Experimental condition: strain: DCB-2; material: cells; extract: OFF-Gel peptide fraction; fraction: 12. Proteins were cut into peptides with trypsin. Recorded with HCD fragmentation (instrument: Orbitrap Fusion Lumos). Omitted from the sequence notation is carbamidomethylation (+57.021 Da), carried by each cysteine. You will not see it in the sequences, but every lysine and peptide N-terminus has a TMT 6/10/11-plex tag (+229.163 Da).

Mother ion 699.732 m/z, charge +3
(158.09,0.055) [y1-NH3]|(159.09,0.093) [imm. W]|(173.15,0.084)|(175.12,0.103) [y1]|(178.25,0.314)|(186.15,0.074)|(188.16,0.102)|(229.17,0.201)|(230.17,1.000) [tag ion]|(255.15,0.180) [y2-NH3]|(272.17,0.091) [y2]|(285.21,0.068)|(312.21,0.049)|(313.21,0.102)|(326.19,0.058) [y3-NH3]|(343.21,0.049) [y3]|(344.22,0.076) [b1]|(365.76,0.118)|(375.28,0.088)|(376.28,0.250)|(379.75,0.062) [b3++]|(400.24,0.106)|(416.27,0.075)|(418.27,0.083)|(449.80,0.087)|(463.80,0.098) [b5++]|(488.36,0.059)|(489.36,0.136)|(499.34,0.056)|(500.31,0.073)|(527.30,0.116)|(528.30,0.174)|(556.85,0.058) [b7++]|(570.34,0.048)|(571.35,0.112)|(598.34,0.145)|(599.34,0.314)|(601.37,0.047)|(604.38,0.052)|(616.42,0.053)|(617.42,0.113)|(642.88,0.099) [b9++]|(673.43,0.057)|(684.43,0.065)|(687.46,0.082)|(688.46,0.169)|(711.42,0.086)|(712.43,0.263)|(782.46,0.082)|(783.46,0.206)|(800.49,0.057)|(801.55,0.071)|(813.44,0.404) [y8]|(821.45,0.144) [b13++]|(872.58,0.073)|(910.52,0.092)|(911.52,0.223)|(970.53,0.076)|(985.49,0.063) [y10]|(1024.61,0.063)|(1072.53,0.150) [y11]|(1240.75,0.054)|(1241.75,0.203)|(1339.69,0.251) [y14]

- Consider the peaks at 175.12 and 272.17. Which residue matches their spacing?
  Gap: 97.05 | Match: proline (P) | Residue mass: 97.05

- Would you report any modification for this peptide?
  No modification to report.

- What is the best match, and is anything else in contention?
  {"NGKPAVSGDGGWGIAPR": "99%"}